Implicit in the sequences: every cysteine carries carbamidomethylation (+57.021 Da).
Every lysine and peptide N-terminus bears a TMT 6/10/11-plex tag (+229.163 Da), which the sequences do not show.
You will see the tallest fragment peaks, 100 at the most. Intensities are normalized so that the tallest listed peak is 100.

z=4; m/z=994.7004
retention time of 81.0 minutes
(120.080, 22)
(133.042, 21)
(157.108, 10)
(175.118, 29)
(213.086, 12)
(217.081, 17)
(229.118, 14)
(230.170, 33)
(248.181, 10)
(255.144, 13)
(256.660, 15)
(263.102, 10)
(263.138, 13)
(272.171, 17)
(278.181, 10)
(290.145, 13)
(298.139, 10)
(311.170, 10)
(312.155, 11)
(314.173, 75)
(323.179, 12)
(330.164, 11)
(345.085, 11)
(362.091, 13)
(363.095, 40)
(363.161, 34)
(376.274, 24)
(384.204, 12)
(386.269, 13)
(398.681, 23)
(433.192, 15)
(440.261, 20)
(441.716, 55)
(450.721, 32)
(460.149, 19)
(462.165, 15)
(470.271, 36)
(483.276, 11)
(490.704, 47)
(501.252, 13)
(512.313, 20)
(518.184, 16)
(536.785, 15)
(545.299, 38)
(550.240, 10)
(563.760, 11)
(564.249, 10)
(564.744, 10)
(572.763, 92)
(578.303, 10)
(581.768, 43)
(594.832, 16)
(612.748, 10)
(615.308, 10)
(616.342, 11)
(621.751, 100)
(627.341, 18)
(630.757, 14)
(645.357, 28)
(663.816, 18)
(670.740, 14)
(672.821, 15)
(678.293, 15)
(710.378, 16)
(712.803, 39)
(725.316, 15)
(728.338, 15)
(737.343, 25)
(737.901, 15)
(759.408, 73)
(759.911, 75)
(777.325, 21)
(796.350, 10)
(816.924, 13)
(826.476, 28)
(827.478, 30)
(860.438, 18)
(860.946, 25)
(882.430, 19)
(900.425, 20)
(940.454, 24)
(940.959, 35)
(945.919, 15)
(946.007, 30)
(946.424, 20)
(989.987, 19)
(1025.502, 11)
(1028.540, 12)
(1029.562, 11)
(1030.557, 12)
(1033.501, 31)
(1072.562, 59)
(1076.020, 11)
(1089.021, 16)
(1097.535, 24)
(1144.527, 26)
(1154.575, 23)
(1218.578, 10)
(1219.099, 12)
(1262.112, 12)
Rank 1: RGS(ph)DAS(ph)DFDISEIQSVCSDVETVPQTHRPTPR - 0.90
Modifications: phosphorylation on S3 and phosphorylation on S6
Intensity explained: 56%
Backbone bonds with an ion: 19 of 31
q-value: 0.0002
Protein: Dystonin (DST, Q03001)
Protein's organism: Homo sapiens
Neutral mass: 3974.772 Da
What each peak is: immonium F = 120.080, immonium C(cam) = 133.042, y1-18 = 157.108, y1 = 175.118, int(SE) = 217.081, int(DI) = 229.118, whole tag = 230.170, y6^3+ = 255.144, b3-98^2+ = 256.660, int(DF) = 263.102, y2 = 272.171, int(ISE-18) = 312.155, b4-98^2+ = 314.173, int(ISE) = 330.164, int(CSD-18) = 345.085, int(CSD) = 363.095, b4^2+ = 363.161, b1 = 386.269, b5^2+ = 398.681, b6-98^2+ = 433.192, int(VCSD) = 462.165, y4 = 470.271, b7-98^2+ = 490.704, b3-98 = 512.313, y9-17^2+ = 536.785, y9^2+ = 545.299, y10^2+ = 594.832, b9-98^2+ = 621.751, b4-98 = 627.341, y11^2+ = 645.357, b9^2+ = 670.740, b10-98^2+ = 678.293, b4 = 725.316, y13^2+ = 759.408, y13^2+ iso1 = 759.911, b5 = 796.350, y14^2+ = 816.924, y15^2+ = 860.438, y15^2+ iso1 = 860.946, y16^2+ = 940.454, y16^2+ iso1 = 940.959, y17^2+ = 989.987, y18^2+ = 1033.501, y9-17 = 1072.562, y19-17^2+ = 1089.021, y19^2+ = 1097.535, y22^2+ = 1262.112

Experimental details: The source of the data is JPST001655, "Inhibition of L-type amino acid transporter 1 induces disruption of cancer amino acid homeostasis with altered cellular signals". Sample from Homo sapiens. Sample details: material: biliary tract cancer cells; strain: KKU-100; time: 15 min; extract: Fe(III)-IMAC phosphopeptide enrichment. Peptides were produced with trypsin as the protease. Mass spectrometer: Q Exactive.